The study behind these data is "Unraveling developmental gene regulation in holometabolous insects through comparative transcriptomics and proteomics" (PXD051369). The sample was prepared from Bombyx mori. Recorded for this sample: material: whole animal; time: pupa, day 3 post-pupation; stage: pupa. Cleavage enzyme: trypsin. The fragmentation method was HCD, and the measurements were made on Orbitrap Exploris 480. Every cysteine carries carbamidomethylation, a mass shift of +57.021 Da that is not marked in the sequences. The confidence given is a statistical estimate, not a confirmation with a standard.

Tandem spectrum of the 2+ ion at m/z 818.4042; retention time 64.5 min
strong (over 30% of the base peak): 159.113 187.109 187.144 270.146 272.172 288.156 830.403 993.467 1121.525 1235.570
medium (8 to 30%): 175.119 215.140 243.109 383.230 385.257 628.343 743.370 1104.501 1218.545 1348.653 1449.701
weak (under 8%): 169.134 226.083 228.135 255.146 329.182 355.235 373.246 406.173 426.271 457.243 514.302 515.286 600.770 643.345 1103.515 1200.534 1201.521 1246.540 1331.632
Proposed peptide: SVTINQYSDNEIPR
Confidence in the match: high
Formula: C69H110N20O26
Calculated mass: 1634.7900 Da
Matched intensity: 95%
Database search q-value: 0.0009
Residues the ladder does not order: S1-V2
Assignments: 175.119 [y1], 272.172 [y2], 385.257 [y3], 514.302 [y4], 628.343 [y5], 743.370 [y6], 830.403 [y7], 993.467 [y8], 1121.525 [y9], 1235.570 [y10], 1348.653 [y11], 1449.701 [y12], 187.109 [b2], 288.156 [b3], 515.286 [b5], 643.345 [b6], 255.146 [y2-NH3], 1103.515 [y9-H2O], 1218.545 [y10-NH3], 1331.632 [y11-NH3], 270.146 [b3-H2O], 383.230 [b4-H2O], 1104.501 [b10-H2O], 159.113 [a2], 187.144 [int(TI-CO)], 215.140 [int(TI)], 228.135 [int(IN)], 243.109 [int(NQ)], 329.182 [int(TIN)], 406.173 [int(NQY)], 457.243 [int(TINQ)]